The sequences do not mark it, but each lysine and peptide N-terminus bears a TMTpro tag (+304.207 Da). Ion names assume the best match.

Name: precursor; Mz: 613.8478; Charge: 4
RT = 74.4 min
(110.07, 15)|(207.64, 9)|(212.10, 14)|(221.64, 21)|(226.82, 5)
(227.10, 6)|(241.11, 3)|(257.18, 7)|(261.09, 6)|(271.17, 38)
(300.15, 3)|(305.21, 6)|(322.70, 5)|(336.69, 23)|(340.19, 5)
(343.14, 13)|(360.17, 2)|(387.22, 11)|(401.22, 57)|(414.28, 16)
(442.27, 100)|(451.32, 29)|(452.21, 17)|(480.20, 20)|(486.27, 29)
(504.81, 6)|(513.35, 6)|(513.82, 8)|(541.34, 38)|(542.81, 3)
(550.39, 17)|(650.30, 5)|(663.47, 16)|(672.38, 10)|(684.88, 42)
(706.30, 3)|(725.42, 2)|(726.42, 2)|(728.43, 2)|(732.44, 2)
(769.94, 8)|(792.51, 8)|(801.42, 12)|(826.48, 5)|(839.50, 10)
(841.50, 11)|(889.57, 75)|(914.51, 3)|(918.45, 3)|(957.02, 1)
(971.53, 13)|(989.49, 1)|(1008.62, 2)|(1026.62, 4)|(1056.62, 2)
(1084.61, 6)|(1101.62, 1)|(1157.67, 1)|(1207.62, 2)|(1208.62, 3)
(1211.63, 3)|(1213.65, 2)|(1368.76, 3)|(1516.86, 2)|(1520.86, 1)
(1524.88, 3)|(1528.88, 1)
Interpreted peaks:
451.32,y1
550.39,y2
663.47,y3
792.51,y4
889.57,y5
1026.62,y6
513.82,y6²⁺
1157.67,y7
1368.76,y9
684.88,y9²⁺
769.94,y11²⁺
826.48,y12²⁺
442.27,b1
221.64,b1²⁺
541.34,b2
271.17,b2²⁺
672.38,b3
336.69,b3²⁺
801.42,b4
401.22,b4²⁺
914.51,b5
971.53,b6
486.27,b6²⁺
1084.61,b7
542.81,b7²⁺
1008.62,y6-H2O
504.81,y6-H2O²⁺
1520.86,y11-H2O
414.28,a1
513.35,a2
1056.62,a7
212.10,PN internal
227.10,PE internal
261.09,ME internal
300.15,ELG internal
340.19,PEL internal
343.14,PNM internal
480.20,PNMH internal
706.30,PNMHPE internal
110.07,immonium H
305.21,cleaved tag
ID: HVMELGIPNMHPELVK (high, 99%)
PTMs: only the fixed ones; Molecular formula: C98[13C]14H184N24[15N]4O28S2; Monoisotopic mass: 2451.3627 Da; Explained intensity: 86%; Bonds covered: 14 of 15; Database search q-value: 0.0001; Protein's organism: Bdellovibrio bacteriovorus; Precursor neutral mass: 2451.362 Da

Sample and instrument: The material is from Bdellovibrio bacteriovorus HD100. Enzyme: trypsin. Instrument of acquisition: Orbitrap Fusion Lumos.